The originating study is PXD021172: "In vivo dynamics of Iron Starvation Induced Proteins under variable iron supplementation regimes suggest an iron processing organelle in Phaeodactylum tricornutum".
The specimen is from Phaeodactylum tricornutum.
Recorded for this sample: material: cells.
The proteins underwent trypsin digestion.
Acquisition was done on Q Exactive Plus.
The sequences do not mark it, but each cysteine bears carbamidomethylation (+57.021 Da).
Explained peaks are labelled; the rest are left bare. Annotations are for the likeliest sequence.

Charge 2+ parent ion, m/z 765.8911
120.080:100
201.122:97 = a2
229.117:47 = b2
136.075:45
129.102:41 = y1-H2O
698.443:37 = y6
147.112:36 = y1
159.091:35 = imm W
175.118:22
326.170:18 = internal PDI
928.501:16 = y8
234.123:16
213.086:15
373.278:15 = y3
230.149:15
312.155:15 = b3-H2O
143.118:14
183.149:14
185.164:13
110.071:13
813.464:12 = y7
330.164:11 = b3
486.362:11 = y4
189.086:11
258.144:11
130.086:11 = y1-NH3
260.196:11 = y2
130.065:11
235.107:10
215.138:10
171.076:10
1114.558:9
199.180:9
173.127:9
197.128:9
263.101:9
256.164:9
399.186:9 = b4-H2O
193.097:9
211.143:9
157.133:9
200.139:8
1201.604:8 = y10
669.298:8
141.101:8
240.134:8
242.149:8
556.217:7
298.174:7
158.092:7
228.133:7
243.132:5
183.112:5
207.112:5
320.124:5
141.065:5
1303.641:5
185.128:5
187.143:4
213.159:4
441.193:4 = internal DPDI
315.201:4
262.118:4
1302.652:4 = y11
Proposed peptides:
  DITSWDDPDILLK (prob. 99%)
PTMs: none; Monoisotopic mass: 1529.7613 Da; Error: +4.1 ppm; Intensity explained: 45%; Backbone bonds with an ion: 9 of 12; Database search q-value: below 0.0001; From protein: PBP domain-containing protein (PTTT1_LOCUS46460, A0A8J9SEY6); Organism: Phaeodactylum tricornutum; Neutral mass: 1529.768 Da; Order taken from the database: D1-I2, S4-W5, P8-D9